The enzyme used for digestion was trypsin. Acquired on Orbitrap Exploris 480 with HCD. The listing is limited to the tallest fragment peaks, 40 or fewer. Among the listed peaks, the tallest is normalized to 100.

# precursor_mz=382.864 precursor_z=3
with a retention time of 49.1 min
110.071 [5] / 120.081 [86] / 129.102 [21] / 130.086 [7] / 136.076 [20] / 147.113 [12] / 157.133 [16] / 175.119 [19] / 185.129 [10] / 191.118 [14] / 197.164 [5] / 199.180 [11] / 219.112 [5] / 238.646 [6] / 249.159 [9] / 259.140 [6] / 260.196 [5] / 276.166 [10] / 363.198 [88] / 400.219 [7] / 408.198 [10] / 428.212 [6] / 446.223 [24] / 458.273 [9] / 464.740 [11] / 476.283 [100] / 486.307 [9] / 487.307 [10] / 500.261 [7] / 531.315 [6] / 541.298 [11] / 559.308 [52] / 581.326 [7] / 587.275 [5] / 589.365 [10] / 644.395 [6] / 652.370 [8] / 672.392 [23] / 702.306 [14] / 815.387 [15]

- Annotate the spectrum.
  147.113,y1 +K
587.275,y5
702.306,y6 +D
815.387,y7 +L
408.198,y7^2
464.740,y8^2 +L
500.261,y9^2 +A
219.112,b2 +FA
129.102,y1-H2O
130.086,y1-NH3
191.118,a2
110.071,imm H
120.081,imm F

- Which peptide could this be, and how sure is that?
  * FALLDHESSK (confident)

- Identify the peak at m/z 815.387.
  What appears at m/z 815.387 is y7, namely the last 7 residues (LDHESSK), charge 1+.